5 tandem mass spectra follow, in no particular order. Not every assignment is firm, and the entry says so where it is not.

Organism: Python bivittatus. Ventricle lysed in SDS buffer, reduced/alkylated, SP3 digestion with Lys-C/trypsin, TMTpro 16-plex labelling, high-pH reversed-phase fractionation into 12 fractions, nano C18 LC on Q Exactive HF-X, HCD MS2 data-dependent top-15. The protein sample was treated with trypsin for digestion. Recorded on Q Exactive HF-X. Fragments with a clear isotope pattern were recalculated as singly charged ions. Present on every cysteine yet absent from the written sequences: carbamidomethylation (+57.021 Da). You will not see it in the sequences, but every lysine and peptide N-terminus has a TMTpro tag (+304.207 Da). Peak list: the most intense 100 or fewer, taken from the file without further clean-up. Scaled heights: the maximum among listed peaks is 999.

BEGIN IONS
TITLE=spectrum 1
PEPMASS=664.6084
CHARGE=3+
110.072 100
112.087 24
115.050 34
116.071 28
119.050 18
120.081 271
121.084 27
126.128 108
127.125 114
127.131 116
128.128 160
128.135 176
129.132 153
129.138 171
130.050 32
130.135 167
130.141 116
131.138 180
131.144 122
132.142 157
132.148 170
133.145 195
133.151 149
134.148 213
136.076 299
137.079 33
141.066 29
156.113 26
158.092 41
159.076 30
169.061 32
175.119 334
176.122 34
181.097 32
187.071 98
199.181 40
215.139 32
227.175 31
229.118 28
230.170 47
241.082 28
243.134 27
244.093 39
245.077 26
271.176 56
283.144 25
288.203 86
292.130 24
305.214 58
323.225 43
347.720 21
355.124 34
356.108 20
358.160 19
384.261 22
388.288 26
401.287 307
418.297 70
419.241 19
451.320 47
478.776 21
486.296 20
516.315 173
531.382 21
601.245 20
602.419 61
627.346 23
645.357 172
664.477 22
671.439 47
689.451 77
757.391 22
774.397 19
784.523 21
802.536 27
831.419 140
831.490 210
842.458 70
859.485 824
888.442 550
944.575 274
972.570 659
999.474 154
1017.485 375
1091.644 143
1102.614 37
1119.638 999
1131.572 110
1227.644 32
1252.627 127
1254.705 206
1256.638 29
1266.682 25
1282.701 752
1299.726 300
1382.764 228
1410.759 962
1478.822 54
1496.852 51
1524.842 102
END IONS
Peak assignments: none
Best hit: unassigned

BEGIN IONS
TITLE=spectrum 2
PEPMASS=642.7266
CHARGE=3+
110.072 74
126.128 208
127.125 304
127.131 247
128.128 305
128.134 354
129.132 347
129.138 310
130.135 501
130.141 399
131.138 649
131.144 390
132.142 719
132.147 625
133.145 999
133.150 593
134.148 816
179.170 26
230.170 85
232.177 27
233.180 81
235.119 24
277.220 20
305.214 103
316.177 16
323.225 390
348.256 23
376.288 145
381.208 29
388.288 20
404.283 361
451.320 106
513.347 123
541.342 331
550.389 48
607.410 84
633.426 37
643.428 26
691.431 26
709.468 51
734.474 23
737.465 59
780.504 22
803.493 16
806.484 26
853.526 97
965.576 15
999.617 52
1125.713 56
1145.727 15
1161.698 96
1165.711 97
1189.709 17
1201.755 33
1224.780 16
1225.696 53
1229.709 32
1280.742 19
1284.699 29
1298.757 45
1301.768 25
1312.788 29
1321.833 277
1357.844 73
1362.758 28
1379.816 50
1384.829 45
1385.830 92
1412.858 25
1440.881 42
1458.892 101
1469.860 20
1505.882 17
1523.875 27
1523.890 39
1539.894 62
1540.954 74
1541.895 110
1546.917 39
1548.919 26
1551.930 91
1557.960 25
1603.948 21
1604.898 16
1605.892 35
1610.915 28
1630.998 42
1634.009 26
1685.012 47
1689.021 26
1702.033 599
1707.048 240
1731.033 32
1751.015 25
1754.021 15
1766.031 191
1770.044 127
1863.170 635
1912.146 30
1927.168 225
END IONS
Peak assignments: none
Best hit: no peptide assigned

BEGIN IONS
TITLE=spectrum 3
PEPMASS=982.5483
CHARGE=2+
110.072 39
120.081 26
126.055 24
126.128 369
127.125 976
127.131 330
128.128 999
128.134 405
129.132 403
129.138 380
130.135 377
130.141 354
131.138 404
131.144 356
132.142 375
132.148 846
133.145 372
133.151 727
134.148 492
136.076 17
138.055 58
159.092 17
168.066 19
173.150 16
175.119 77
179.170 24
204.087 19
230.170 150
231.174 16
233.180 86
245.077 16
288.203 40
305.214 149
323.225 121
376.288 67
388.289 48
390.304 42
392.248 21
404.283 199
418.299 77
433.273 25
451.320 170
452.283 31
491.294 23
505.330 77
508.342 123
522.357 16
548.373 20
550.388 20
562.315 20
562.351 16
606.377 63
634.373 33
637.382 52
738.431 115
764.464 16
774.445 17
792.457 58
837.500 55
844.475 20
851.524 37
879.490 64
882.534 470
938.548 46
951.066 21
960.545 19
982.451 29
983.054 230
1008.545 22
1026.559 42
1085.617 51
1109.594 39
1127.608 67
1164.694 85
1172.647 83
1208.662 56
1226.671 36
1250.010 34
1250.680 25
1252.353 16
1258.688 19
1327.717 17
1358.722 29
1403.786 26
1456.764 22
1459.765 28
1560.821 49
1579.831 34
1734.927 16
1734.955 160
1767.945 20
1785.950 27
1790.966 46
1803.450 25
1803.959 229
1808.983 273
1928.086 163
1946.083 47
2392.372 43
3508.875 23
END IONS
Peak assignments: none
Best hit: unknown

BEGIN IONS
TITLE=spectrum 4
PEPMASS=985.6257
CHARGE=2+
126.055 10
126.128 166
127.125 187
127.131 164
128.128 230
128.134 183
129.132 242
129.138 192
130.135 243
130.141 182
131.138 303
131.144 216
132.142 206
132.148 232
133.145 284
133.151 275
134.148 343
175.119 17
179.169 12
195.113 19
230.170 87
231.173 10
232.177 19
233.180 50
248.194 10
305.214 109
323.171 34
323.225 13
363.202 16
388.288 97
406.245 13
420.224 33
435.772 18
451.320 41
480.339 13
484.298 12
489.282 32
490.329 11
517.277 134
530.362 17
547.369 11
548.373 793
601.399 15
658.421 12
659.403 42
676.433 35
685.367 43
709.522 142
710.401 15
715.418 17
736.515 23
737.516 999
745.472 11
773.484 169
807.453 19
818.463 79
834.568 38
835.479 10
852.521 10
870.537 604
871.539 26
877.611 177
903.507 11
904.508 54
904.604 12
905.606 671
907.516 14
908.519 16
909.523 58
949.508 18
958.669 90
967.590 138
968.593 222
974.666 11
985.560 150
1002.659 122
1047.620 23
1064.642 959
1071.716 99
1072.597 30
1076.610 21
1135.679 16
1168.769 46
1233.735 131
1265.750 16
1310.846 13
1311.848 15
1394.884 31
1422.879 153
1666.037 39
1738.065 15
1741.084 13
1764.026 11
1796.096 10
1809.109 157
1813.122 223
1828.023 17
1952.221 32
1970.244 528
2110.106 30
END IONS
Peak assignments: none
Best hit: none found

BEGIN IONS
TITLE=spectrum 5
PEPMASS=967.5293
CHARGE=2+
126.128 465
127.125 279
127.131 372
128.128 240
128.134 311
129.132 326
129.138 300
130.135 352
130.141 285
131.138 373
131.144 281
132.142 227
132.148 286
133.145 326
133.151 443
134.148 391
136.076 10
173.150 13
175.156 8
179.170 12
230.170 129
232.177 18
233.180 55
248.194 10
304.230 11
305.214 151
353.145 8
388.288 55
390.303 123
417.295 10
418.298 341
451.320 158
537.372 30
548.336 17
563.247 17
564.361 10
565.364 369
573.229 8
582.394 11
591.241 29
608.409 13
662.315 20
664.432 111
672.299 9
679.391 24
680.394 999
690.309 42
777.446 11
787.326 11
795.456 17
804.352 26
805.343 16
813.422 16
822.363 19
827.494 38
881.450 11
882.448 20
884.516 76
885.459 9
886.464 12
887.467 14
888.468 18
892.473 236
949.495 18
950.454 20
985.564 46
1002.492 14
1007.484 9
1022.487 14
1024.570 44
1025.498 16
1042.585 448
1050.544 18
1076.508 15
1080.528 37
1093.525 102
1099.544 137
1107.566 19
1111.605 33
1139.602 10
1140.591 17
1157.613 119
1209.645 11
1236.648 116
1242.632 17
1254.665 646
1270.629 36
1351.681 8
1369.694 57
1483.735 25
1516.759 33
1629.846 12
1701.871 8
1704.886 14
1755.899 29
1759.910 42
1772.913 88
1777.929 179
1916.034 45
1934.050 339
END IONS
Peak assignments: none
Best hit: not identified